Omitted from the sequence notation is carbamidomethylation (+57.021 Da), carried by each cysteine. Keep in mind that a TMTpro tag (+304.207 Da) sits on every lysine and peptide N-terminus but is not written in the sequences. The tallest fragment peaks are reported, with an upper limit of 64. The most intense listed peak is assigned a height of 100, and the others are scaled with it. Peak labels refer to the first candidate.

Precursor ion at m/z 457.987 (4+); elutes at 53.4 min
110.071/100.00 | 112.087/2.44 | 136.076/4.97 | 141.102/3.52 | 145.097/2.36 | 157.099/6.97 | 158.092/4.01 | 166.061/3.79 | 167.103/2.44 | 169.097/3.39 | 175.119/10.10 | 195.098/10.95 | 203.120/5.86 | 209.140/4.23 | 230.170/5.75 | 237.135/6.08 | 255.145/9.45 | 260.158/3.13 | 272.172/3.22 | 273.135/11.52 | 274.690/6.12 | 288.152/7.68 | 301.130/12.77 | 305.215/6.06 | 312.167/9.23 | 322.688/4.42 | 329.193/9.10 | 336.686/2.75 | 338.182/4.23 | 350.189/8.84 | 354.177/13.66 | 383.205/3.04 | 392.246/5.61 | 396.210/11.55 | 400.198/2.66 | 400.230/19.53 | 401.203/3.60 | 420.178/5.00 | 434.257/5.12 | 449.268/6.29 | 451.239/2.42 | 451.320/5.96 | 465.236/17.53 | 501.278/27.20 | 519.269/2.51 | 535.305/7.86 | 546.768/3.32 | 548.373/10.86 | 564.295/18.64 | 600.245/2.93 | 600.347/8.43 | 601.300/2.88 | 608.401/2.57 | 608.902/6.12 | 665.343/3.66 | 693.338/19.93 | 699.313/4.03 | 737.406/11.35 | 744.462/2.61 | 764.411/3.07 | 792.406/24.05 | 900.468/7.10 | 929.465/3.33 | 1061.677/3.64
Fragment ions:
mz,ion
175.12,y1 +R
272.17,y2 +P
329.19,y3 +G
400.23,y4 +A
501.28,y5 +T
600.35,y6 +V
737.41,y7 +H
900.47,y8 +Y
519.27,y9^2+ +H
392.25,b1 +S
449.27,b2 +G
564.30,b3 +D
693.34,b4 +E
792.41,b5 +V
929.47,b6 +H
465.24,b6^2+
546.77,b7^2+ +Y
158.09,y1-NH3
255.15,y2-NH3
312.17,y3-NH3
383.21,y4-NH3
665.34,a4
764.41,a5
209.14,int. VH-CO
237.14,int. VH
273.14,int. HY-CO
301.13,int. HY
338.18,int. HVT
400.20,int. VHY
110.07,H immonium
112.09,R-NH3 immonium
136.08,Y immonium
305.22,tag ion
Likeliest peptide: SGDEVHYHVTAGPR
Confidence: 0.99
Mods: only the fixed ones
Monoisotopic mass: 1827.9188 Da
Cleavages seen: 13 of 13
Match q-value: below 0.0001
Source protein: Chondroitin sulfate proteoglycan 4 (CSPG4, Q6UVK1)
Protein positions: 1160-1173
Observed mass: 1827.919 Da
Order not shown by the fragments: none

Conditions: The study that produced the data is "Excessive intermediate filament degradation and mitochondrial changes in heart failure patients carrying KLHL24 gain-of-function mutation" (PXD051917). Biological source: Homo sapiens. Protein digestion was performed with trypsin. Fragmentation was carried out by HCD, with Orbitrap Exploris 480 as the instrument.